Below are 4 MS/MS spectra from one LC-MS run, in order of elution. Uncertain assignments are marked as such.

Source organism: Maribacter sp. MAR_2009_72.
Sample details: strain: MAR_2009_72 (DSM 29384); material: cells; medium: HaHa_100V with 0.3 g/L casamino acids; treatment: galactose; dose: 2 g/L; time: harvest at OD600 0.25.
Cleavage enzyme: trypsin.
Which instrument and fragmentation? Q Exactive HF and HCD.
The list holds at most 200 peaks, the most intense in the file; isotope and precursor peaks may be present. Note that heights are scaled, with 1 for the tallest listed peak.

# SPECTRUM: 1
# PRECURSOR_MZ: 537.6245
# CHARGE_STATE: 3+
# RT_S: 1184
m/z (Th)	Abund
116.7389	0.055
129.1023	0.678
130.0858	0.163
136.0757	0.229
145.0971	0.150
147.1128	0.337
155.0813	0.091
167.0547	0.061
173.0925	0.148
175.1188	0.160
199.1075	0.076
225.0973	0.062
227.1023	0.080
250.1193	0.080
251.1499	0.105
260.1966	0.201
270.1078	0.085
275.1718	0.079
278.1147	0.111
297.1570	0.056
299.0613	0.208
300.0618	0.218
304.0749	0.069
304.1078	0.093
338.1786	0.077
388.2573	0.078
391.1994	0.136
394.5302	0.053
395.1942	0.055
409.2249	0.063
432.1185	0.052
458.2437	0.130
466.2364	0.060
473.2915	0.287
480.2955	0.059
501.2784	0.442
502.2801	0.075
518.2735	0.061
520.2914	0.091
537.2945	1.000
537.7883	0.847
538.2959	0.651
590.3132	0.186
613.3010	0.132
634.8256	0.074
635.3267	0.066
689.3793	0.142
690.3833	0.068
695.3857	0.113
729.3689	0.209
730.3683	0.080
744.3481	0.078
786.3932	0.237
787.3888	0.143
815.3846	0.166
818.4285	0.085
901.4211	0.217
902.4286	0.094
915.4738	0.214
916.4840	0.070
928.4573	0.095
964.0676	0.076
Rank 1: TKIHSQPEVSDIQK via the M+1 peak
Conf.: confident, 99%
Mods: none; Cleavages seen: 8 of 13
Peak assignments: 537.2945 precursor^3, 129.1023 y1-18, 147.1128 y1, 915.4738 y8, 590.3132 y5, 130.0858 y1-17, 689.3793 y6, 458.2437 y8^2, 695.3857 b6, 818.4285 y7, 275.1718 y2, 388.2573 y3, 916.4840 y8 isotope, 690.3833 y6 isotope, 480.2955 b4

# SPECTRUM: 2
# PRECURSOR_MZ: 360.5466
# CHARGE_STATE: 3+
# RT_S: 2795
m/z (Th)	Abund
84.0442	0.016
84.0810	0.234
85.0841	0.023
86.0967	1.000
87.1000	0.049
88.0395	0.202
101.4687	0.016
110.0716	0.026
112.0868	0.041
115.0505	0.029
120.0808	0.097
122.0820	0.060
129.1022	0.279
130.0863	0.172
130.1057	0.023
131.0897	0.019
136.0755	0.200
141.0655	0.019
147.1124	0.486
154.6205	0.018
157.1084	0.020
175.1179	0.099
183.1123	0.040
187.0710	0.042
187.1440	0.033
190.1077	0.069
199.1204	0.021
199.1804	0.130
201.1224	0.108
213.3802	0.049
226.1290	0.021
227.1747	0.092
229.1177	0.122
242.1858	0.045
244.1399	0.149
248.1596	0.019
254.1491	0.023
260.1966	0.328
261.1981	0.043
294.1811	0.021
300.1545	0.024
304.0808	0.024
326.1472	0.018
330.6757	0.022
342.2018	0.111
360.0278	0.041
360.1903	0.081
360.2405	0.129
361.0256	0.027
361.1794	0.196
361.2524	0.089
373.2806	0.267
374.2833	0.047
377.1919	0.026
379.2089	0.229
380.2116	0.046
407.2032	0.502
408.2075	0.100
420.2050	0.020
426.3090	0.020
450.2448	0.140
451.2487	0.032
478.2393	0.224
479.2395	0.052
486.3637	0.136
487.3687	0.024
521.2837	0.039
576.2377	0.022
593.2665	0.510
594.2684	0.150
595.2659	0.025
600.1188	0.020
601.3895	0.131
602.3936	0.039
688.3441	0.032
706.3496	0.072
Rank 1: RSYADLLLK via the M+1 peak
Conf.: confident, 99%
Mods: none; Cleavages seen: 7 of 8
Peak assignments: 86.0967 immonium L/I, 593.2665 b5, 407.2032 b3, 147.1124 y1, 260.1966 y2, 129.1022 y1-18, 373.2806 y3, 84.0810 immonium K-17, 379.2089 a3, 478.2393 b4, 88.0395 immonium D, 136.0755 immonium Y, 130.0863 y1-17, 594.2684 b5 isotope, 244.1399 b2, 450.2448 a4, 486.3637 y4, 601.3895 y5, 199.1804 int(LL-28), 229.1177 int(DL), 342.2018 int(DLL), 201.1224 int(DL-28), 408.2075 b3 isotope, 227.1747 int(LL), 706.3496 b6, 479.2395 b4 isotope, 87.1000 immonium L/I isotope, 374.2833 y3 isotope, 380.2116 a3 isotope, 242.1858 y2-18, 261.1981 y2 isotope, 187.0710 int(AD), 112.0868 immonium R-17, 602.3936 y5 isotope, 187.1440 y3^2, 451.2487 a4 isotope, 688.3441 b6-18, 300.1545 int(ADL), 487.3687 y4 isotope, 130.1057 y1-18 isotope, 85.0841 immonium K-17 isotope, 576.2377 b5-17, 226.1290 b2-18, 131.0897 y1-17 isotope

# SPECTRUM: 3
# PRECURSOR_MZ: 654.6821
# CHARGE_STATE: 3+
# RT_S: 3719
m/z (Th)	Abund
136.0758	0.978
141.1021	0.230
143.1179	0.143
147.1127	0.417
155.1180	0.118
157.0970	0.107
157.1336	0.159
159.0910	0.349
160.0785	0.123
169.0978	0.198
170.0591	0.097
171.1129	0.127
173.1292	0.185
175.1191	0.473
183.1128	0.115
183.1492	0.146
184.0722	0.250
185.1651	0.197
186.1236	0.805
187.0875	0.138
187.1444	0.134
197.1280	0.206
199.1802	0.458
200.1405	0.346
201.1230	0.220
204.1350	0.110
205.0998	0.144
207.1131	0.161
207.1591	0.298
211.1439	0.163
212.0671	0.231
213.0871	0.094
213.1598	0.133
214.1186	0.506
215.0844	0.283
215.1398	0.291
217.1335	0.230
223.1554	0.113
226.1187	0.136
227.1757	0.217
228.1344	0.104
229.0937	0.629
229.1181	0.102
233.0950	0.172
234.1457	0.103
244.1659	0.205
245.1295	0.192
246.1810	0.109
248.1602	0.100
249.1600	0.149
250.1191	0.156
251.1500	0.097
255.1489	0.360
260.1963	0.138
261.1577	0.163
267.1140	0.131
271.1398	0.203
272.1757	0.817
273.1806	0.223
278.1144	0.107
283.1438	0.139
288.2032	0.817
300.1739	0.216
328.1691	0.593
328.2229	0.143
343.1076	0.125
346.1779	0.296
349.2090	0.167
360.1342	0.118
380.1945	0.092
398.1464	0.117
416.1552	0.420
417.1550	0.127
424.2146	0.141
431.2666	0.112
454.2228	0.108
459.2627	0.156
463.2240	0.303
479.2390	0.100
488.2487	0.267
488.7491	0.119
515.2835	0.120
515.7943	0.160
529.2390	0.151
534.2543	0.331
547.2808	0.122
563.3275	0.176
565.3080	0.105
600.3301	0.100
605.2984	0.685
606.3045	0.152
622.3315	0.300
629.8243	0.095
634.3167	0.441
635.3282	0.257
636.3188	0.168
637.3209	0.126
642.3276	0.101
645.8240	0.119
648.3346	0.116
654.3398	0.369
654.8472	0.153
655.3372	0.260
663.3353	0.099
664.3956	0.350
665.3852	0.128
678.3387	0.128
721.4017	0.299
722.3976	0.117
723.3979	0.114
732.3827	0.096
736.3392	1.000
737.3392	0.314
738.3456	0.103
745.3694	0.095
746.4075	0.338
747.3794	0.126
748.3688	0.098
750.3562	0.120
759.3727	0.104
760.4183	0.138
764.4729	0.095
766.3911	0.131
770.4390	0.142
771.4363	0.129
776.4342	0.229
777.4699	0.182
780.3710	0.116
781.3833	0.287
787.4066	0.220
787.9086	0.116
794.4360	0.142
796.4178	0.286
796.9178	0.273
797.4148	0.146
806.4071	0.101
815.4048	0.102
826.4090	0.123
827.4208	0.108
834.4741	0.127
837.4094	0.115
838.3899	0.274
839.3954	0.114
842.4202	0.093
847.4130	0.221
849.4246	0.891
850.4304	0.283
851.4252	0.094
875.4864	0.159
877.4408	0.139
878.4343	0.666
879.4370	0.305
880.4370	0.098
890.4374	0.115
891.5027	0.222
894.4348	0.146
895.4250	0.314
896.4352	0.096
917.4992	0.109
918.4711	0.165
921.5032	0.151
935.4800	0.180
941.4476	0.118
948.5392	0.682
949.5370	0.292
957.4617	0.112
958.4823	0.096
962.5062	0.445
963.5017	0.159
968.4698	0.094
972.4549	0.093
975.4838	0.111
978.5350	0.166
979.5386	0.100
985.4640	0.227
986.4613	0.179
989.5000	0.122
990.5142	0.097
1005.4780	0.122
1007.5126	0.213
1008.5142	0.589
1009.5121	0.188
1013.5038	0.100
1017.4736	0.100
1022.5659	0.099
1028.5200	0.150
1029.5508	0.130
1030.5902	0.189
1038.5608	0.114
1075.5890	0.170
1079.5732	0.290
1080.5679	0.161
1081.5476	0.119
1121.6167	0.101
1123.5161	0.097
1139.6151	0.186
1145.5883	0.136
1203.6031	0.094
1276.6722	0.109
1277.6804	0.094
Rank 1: NVGVPFAHTMIAFQSTLK via the M+1 peak
Conf.: tentative, 55%
Peak assignments: 186.1236 a2, 214.1186 b2, 147.1127 y1, 796.4178 y14^2, 796.9178 y14^2 isotope, 776.4342 y7-18, 787.4066 y14-18^2, 271.1398 b3, 1139.6151 y10, 797.4148 y14^2 2nd isotope, 794.4360 y7, 260.1963 y2, 787.9086 y14-18^2 isotope, 1038.5608 y9, 1276.6722 y11, 1277.6804 y11 isotope, 842.4202 b16-18^2

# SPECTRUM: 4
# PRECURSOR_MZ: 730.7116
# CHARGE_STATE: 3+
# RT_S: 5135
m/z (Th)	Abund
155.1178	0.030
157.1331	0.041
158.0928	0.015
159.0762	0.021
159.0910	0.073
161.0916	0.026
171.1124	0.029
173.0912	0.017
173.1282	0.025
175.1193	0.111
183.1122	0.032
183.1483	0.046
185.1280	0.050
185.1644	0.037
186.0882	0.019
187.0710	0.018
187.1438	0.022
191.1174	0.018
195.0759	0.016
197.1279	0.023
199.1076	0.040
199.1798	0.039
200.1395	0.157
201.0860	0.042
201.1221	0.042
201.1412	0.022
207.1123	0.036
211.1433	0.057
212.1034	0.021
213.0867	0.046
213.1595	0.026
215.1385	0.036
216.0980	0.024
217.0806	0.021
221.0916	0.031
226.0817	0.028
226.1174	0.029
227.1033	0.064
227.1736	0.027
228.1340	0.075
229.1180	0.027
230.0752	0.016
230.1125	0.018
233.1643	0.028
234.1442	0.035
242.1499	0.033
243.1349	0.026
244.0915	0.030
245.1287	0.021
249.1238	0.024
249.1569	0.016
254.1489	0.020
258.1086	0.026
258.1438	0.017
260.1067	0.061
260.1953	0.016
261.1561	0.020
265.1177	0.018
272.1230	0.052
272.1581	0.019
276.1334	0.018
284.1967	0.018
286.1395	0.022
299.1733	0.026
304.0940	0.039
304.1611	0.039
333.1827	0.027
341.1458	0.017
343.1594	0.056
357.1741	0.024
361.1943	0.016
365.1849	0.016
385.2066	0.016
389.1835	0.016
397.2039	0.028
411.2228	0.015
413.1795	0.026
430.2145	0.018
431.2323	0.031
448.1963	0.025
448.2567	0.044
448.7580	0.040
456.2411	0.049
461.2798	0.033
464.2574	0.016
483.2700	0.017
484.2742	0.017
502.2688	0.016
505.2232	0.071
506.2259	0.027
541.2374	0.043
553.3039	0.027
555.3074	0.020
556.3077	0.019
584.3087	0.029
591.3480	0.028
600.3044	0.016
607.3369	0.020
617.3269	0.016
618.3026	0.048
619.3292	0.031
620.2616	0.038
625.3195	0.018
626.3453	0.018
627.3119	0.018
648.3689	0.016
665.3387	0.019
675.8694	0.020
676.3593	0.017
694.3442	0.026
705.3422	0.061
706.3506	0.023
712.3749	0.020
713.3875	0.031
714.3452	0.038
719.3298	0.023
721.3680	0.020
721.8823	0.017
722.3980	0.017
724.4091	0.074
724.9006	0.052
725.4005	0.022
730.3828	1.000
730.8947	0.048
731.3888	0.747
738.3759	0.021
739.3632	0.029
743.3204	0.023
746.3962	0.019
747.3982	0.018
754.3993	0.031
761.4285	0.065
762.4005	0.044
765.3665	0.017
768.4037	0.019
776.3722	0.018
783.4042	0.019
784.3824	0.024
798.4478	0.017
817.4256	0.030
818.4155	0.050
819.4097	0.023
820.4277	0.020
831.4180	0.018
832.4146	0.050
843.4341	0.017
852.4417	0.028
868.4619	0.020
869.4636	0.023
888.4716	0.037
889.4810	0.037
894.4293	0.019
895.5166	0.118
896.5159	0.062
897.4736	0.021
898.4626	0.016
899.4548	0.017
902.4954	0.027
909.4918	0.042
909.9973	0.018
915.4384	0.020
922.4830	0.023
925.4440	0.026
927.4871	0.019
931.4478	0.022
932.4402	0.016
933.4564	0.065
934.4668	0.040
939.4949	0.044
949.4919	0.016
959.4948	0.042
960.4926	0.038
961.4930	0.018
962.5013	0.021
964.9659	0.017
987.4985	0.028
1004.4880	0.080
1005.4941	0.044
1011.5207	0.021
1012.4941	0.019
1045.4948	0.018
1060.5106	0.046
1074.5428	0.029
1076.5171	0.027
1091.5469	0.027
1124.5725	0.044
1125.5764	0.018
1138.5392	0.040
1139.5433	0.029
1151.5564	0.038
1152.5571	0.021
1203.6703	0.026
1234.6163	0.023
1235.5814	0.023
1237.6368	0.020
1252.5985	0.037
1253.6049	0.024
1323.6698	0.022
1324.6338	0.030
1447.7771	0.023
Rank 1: unassigned